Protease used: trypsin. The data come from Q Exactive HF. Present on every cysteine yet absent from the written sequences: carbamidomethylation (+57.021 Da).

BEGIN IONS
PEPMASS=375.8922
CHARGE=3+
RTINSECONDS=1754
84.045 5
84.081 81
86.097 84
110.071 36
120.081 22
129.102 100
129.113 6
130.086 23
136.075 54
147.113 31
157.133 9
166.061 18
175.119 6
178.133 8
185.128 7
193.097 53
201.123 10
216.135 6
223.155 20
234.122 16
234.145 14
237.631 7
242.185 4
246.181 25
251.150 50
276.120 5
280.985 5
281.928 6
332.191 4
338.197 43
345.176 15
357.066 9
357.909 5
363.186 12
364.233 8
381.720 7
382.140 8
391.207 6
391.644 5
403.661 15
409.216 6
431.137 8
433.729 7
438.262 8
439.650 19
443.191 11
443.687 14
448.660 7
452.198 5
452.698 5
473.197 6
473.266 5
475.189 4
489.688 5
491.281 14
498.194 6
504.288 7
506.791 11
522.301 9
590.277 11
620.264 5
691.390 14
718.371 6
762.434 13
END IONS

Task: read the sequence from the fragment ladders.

The precursor sits at m/z 375.8922 with charge 3+, so the neutral mass is 1124.655 Da.

Beginning at water plus a proton (19.018), read the y ions from the C-terminus:
y1 147.113: +128.095 = K
y2 234.145: +87.032 = S
y3 363.186: +129.041 = E
y4 491.281: +128.095 = K
y6 691.390: +200.109 = perhaps L/I + S, or T + V (order unknown)
y7 762.434: +71.044 = A
Interval from the last y ion to the full peptide (MH+): 363.23 = a gap that this step does not resolve

Reading from the N-terminal end, the b series starts at a proton (1.007):
b2 251.150: +250.143 = perhaps H + L/I (order unknown)
b3 364.233: +113.083 = L/I
b5 522.301: +158.068 = perhaps A + S, or G + T (order unknown)

b 522.301 plus y 691.390 differs from the neutral mass plus two protons by 87.02 = S
b 522.301 plus y 491.281 differs from the neutral mass plus two protons by 113.09 = L/I

Putting the steps together: [250.143 Da]LASLKESK. This is not a full sequence. Read L as L or I.

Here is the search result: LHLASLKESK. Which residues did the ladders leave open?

The gap of 250.143 is LH, calculated 250.143.
Calculated mass 1124.655 Da; observed 1124.655 Da.

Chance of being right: 99%
Peaks accounted for:
- E-18 immonium, 84.05
- K-17 immonium, 84.08
- L/I immonium, 86.10
- H immonium, 110.07
- y1-18, 129.10
- y1-17, 130.09
- y1, 147.11
- y2-18, 216.14
- a2, 223.16
- y2, 234.15
- y4-17^2, 237.63
- b2, 251.15
- y9^3, 338.20
- y3-18, 345.18
- y3, 363.19
- b3, 364.23
- y7^2, 381.72
- int HLAS, 409.22
- y8^2, 438.26
- y4-18, 473.27
- y4, 491.28
- b5-18, 504.29
- y9^2, 506.79
- b5, 522.30
- y6, 691.39
- y7, 762.43